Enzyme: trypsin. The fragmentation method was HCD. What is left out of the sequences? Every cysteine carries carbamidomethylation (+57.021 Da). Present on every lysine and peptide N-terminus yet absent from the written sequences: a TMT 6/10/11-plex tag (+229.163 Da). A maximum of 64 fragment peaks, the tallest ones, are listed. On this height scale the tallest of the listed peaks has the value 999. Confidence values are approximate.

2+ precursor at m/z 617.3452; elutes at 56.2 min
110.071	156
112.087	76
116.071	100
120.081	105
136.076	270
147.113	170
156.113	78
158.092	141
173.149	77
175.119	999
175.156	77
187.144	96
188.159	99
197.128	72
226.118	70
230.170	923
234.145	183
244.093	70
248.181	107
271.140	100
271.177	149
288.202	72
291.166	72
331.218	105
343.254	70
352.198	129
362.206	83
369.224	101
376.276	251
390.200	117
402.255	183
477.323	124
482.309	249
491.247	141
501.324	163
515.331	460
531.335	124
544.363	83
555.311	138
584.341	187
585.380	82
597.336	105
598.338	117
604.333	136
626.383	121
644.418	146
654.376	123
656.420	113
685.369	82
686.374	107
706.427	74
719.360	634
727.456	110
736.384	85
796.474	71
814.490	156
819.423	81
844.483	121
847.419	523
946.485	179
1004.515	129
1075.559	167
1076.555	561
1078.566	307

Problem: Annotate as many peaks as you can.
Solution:
- 175.119: y1
- 288.202: y2
- 515.331: y4
- 844.483: y7
- 390.200: b1
- 491.247: b2
- 604.333: b3
- 719.360: b4
- 847.419: b5
- 946.485: b6
- 158.092: y1-NH3
- 271.177: y2-NH3
- 362.206: a1
- 819.423: a5
- 112.087: immonium R-NH3
- 230.170: tag ion

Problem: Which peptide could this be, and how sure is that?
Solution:
  CTLDQVIR - 0.99